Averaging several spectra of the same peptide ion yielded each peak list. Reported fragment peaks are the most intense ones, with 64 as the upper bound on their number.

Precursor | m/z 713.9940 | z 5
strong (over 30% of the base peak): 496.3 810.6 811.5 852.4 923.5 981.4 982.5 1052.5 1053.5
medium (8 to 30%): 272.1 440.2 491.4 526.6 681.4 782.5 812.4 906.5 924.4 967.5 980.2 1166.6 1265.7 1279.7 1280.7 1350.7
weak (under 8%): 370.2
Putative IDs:
- LTGLAPADAILVASSILHMLN(deam)LANLAEEVQIAHR (0.50)
- LTGLAPADAILVASSILHMLNLAN(deam)LAEEVQIAHR (0.25)
- LTGLAPADAILVASSILHMLNLANLAEEVQ(deam)IAHR (0.10)
Source protein: Phosphoenolpyruvate carboxylase 1 (PEP1, P04711) | Protein's organism: Zea mays
Identified fragments (top candidate): 496.3 (y_4); 852.4 (y_7); 981.4 (y_8); 491.4 (y_8²⁺); 1052.5 (y_9); 1279.7 (y_11); 1350.7 (y_12); 980.2 (y_17²⁺); 272.1 (b_3); 370.2 (b_8²⁺); 810.6 (b_9); 923.5 (b_10); 906.5 (b_10-NH3); 782.5 (a_9); 1265.7 (y_23²⁺ or a_14); 811.5 (b_9 isotope); 924.4 (b_10 isotope); 982.5 (y_8 isotope); 1053.5 (y_9 isotope); 1280.7 (y_11 isotope)

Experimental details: The material is from Zea mays. Fragmentation by HCD. Fragments were measured at unit resolution, so match them within 0.5 m/z.